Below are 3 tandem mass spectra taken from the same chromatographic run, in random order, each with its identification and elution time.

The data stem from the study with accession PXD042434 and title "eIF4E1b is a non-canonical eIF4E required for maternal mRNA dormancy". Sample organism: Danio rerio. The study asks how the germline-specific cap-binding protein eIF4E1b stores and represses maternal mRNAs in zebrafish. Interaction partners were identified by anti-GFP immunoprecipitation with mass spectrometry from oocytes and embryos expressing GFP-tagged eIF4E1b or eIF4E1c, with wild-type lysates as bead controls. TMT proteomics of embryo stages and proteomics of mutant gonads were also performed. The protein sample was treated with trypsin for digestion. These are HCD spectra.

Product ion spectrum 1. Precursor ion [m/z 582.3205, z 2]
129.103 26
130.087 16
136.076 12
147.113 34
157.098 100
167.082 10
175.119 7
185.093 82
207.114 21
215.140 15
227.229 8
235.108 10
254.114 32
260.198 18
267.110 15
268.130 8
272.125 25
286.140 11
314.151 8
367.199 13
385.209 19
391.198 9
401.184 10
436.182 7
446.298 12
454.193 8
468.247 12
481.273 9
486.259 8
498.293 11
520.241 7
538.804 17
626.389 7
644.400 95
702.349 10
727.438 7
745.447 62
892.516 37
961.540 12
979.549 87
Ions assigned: 129.103 y1-H2O, 130.087 y1-NH3, 147.113 y1, 157.098 a2, 167.082 b2-H2O, 185.093 b2, 207.114 int. SF-CO, 235.108 int. SF, 254.114 b3-H2O, 260.198 y2, 268.130 int. PTS-H2O, 272.125 b3, 286.140 int. PTS, 385.209 int. PTSV, 401.184 b4-H2O, 446.298 y4, 481.273 y9-H2O(2+), 498.293 int. PTSVI, 520.241 b5, 538.804 y10(2+), 626.389 y6-H2O, 644.400 y6, 727.438 y7-H2O, 745.447 y7, 892.516 y8, 961.540 y9-H2O, 979.549 y9
Match: SPSFTPTSVIK
Conf.: 99%
RT (min): 59.4

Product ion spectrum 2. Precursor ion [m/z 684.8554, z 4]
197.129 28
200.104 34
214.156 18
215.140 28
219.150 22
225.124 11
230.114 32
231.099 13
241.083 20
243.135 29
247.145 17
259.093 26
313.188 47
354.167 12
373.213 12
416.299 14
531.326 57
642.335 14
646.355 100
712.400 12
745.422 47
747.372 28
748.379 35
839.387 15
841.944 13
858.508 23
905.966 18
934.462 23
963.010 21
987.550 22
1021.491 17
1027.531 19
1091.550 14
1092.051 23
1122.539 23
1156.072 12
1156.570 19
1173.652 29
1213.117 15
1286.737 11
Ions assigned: 200.104 int. AQ, 215.140 int. LE-CO, 225.124 int. LE-H2O, 231.099 int. EE-CO, 241.083 int. EE-H2O, 243.135 int. LE, 259.093 int. EE, 313.188 b3, 373.213 y6(2+), 416.299 y3, 531.326 y4, 646.355 y5, 712.400 y12(2+), 745.422 y6, 858.508 y7, 905.966 y15(2+), 987.550 y8, 1091.550 y18(2+), 1092.051 y18(2+) M+1, 1156.072 y19(2+), 1156.570 y19(2+) M+1, 1173.652 y10, 1286.737 y11
Match: IAQLEEELEEEHLSVELVN(deam)DRLK
Conf.: 99%
RT (min): 95.8

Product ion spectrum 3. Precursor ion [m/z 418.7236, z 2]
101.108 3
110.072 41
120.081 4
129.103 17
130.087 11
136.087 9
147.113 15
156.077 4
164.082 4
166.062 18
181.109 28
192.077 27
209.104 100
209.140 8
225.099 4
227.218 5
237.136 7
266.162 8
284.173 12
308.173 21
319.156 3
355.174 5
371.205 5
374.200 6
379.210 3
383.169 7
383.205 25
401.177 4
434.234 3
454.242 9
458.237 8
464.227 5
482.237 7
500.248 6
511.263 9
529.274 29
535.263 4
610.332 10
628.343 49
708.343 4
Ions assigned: 101.108 K immonium, 110.072 H immonium, 129.103 y1-H2O, 130.087 y1-NH3, 147.113 y1, 181.109 a2, 209.104 b2, 209.140 int. HV-CO, 225.099 int. SH, 237.136 int. HV, 266.162 y2-H2O, 284.173 y2, 308.173 b3, 371.205 y3, 374.200 y7-H2O(2+), 379.210 b4, 383.169 int. ASSH, 383.205 y7(2+), 458.237 y4, 511.263 y5-H2O, 529.274 y5, 535.263 b6-H2O, 610.332 y6-H2O, 628.343 y6
Match: AHVASSHK
Conf.: 99%
RT (min): 38.6